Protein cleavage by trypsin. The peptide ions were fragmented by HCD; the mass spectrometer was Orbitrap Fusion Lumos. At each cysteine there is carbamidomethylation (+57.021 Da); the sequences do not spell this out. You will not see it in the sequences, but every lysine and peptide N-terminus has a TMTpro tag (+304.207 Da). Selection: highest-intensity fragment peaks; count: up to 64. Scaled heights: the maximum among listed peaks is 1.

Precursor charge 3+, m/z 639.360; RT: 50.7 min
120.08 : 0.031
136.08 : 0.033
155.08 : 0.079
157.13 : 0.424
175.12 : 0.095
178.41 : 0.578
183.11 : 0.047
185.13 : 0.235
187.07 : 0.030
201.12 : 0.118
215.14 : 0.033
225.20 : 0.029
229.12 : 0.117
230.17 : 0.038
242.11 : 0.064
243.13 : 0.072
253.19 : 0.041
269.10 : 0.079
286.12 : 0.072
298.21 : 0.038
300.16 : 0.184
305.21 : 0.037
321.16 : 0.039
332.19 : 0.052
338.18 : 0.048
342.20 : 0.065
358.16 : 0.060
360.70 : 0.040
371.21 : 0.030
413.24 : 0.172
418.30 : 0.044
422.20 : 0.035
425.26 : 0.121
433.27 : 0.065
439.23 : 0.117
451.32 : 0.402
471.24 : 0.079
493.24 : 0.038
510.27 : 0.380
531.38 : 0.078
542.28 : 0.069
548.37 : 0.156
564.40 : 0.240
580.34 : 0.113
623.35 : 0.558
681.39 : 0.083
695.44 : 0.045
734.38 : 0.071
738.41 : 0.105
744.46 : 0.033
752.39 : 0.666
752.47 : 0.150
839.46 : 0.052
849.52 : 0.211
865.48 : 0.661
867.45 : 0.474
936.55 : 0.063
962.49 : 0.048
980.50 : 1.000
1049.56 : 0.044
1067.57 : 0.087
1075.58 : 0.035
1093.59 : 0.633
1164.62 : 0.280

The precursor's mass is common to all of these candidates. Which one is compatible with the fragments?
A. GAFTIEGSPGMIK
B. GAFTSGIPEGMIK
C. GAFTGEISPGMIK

C, i.e. GAFTGEISPGMIK.

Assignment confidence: 90%
What each peak is:
451.32	y1
564.40	y2
695.44	y3
752.47	y4
849.52	y5
425.26	y5++
936.55	y6
433.27	b2
580.34	b3
681.39	b4
738.41	b5
867.45	b6
1067.57	b8
1164.62	b9
1049.56	b8-H2O
839.46	a6
242.11	int. SPG
286.12	int. PGM
300.16	int. GEI
120.08	Imm-F
305.21	intact tag